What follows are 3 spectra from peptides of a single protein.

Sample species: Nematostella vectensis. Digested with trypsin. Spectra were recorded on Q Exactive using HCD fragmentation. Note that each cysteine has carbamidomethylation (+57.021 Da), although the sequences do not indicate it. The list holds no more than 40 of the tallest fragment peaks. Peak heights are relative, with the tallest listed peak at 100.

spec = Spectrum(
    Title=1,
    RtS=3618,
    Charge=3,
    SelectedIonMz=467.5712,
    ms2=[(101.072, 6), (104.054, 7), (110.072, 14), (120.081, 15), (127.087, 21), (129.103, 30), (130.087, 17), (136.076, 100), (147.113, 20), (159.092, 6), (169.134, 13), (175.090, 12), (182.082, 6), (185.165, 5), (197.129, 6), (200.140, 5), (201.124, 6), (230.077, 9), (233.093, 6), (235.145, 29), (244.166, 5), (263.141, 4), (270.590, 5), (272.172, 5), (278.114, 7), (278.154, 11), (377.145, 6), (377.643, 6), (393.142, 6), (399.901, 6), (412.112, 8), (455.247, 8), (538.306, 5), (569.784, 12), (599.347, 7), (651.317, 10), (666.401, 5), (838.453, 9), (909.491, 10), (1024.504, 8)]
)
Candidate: VYNDAGDKFLMK, probability 0.99
Assignments: 136.08: imm(Y), 129.10: y1-H2O, 235.15: a2, 147.11: y1, 130.09: y1-NH3, 120.08: imm(F), 569.78: y10++, 278.15: y2, 909.49: y8, 651.32: y11++, 838.45: y7, 230.08: int(ND), 1024.50: y9, 455.25: y8++, 104.05: imm(M), 278.11: int(YN), 393.14: int(YND), 666.40: y5, 538.31: y4, 263.14: b2

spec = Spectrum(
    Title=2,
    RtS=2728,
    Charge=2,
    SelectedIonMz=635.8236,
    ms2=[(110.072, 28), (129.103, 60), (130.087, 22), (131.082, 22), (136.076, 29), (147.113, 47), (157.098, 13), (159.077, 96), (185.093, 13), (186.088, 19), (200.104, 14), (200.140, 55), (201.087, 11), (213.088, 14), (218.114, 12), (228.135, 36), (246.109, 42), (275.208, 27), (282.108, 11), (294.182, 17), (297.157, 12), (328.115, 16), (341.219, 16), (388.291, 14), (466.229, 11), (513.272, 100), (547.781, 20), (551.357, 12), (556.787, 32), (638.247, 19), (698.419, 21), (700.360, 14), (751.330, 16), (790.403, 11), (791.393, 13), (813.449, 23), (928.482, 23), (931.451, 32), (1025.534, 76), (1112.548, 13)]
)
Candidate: TGSPDDFYIKK, probability 0.99
Assignments: 513.27: y8++, 159.08: b2, 1025.53: y8, 129.10: y1-H2O, 147.11: y1, 246.11: b3, 556.79: y9++, 136.08: imm(Y), 275.21: y2, 813.45: y6, 928.48: y7, 130.09: y1-NH3, 131.08: a2, 698.42: y5, 547.78: y9-H2O++, 638.25: int(PDDFY), 328.12: int(PDD), 751.33: int(PDDFYI), 213.09: int(PD), 388.29: y3, 185.09: int(SP), 157.10: int(SP-CO), 218.11: a3, 551.36: y4

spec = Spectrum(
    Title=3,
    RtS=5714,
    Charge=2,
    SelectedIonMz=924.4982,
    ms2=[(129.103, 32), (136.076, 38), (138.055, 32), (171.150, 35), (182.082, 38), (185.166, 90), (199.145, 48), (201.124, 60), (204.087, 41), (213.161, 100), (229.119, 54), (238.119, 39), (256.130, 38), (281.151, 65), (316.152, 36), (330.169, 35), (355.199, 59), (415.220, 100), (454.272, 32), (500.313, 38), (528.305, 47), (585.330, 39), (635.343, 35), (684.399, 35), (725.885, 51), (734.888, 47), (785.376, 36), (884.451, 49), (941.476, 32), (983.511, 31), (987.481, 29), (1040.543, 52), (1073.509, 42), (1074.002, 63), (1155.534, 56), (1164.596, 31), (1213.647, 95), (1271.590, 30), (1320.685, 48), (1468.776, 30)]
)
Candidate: VLSDIGVTDKANPSAVVY, probability 0.99
Assignments: 213.16: b2, 415.22: b4, 1213.65: b12, 185.17: a2, 281.15: y2, 201.12: int(LS), 355.20: int(PSAV), 229.12: int(DI), 725.89: b15-H2O++, 1320.69: y13, 199.15: int(VV), 528.31: b5, 734.89: b15++, 238.12: int(PSA-H2O), 585.33: b6, 182.08: y1, 500.31: a5, 256.13: int(PSA), 136.08: imm(Y), 316.15: int(LSD), 635.34: y6, 171.15: int(VV-CO), 684.40: b7, 1164.60: y11, 1468.78: b15

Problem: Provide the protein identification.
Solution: Protein disulfide-isomerase (NEMVEDRAFT_v1g218982, A7SXD7).

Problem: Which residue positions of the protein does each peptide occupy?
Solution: TGSPDDFYIKK (216-226), VLSDIGVTDKANPSAVVY (299-316), VYNDAGDKFLMK (315-326).

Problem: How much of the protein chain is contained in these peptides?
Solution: Of the 487 residues in the protein, the peptides cover 39, or 8%.